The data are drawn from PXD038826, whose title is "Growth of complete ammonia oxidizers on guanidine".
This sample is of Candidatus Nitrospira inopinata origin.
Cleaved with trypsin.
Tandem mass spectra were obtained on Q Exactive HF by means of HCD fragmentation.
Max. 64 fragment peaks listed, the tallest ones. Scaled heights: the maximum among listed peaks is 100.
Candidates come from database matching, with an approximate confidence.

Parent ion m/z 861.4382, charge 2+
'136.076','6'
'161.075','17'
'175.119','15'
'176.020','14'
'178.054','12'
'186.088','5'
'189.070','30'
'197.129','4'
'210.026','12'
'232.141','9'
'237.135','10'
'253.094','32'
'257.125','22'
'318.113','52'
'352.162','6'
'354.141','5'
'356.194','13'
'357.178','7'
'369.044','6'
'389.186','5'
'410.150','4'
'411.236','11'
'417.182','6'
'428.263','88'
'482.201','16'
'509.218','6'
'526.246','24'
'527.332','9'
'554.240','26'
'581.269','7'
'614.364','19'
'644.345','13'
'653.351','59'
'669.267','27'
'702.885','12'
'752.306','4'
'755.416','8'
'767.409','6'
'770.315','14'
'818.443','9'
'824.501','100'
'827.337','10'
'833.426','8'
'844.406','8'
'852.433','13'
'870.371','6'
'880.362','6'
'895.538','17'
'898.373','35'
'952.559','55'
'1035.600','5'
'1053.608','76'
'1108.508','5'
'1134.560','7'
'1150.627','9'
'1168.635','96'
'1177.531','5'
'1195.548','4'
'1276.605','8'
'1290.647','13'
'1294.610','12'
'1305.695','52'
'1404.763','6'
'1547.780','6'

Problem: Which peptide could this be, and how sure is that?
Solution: GMEVHDTGAPISVPVGR, probability 0.99

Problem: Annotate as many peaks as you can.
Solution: 175.119 y1 | 232.141 y2 | 428.263 y4 | 527.332 y5 | 614.364 y6 | 824.501 y8 | 895.538 y9 | 952.559 y10 | 1053.608 y11 | 1168.635 y12 | 1305.695 y13 | 653.351 y13 2+ | 1404.763 y14 | 702.885 y14 2+ | 767.409 y15 2+ | 189.070 b2 | 318.113 b3 | 417.182 b4 | 554.240 b5 | 669.267 b6 | 770.315 b7 | 827.337 b8 | 898.373 b9 | 1108.508 b11 | 1195.548 b12 | 1294.610 b13 | 411.236 y4-NH3 | 1035.600 y11-H2O | 1150.627 y12-H2O | 644.345 y13-H2O 2+ | 752.306 b7-H2O | 880.362 b9-H2O | 1177.531 b12-H2O | 1276.605 b13-H2O | 161.075 a2 | 389.186 a4 | 526.246 a5 | 852.433 precursor-H2O 2+ | 197.129 int(VP) | 237.135 int(VH) | 253.094 int(HD) | 352.162 int(VHD) | 354.141 int(HDT)